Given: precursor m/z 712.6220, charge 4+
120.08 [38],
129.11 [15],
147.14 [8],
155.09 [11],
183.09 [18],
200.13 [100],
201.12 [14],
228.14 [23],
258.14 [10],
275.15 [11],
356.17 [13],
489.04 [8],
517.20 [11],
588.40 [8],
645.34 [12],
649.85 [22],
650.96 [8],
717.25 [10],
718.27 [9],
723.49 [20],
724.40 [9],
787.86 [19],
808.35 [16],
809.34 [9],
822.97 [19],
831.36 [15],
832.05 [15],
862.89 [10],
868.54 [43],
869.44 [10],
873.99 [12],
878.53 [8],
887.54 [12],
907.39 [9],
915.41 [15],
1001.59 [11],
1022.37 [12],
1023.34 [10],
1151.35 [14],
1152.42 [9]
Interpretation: NLQLQHLNIEAQFFEDVYKLEQK - 99%
Modified residues: none
Chemical formula: C130H199N33O39
Matched intensity: 59%
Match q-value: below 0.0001
Taxon: Drosophila melanogaster
Observed mass: 2846.459 Da
Order taken from the database: N1-L2, L4-I9, A11-Q12, F14-E15, L20-E21
Fragment matches: immonium F at 120.08, y1 at 147.14, a2 at 200.13, b2 at 228.14, y2-NH3 at 258.14, y2 at 275.15, b3 at 356.17, y4 at 517.20, y5 at 645.34, y10++ at 649.85, b6-NH3 at 717.25, y11++ at 723.49, y12++ or y19-H2O+++ at 787.86, y6 at 808.35, y6 isotope at 809.34, y13++ at 822.97, y14-H2O++ at 878.53, y14++ at 887.54, y7 at 907.39, y8 at 1022.37

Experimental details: The study covers Drosophila melanogaster and Homo sapiens. Sample details: strain: S2. For digestion, trypsin was used. Note that the instrument was Orbitrap Fusion. Fragment masses are of low resolution, good to about 0.5 m/z.